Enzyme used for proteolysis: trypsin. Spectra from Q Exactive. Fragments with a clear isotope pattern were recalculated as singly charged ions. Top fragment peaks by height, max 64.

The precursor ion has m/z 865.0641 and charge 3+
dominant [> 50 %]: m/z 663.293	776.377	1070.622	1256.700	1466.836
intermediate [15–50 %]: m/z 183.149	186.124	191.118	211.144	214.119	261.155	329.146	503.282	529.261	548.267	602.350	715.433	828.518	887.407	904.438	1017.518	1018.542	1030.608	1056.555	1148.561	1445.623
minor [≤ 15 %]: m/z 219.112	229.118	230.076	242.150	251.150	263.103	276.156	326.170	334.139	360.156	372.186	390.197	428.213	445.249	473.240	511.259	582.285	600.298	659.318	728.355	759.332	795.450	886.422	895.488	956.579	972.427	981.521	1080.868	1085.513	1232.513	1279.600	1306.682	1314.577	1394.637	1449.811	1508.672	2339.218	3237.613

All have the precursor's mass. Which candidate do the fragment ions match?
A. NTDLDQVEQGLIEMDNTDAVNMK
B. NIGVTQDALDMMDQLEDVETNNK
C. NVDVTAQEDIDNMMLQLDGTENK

Which one? C, NVDVTAQEDIDNMMLQLDGTENK.

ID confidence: firm, 99%
Annotated peaks: a(2)+ (186.124); b(2)+ (214.119); int. DI (229.118); int. DN (230.076); int. LQ (242.150); y(2)+ (261.155); b(3)+ (329.146); y(3)-H2O+ (372.186); y(3)+ (390.197); b(4)+ (428.213); y(4)-H2O+ (473.240); b(5)+ (529.261); y(5)+ (548.267); b(6)-H2O+ (582.285); b(6)+ (600.298); y(6)+ (663.293); b(7)+ (728.355); y(7)+ (776.377); y(8)-H2O+ (886.422); y(8)-NH3+ (887.407); y(8)+ (904.438); b(9)+ (972.427); y(9)+ (1017.518); b(10)+ (1085.513); y(10)+ (1148.561); y(11)+ (1279.600); b(12)+ (1314.577); b(13)+ (1445.623); y(13)+ (1508.672)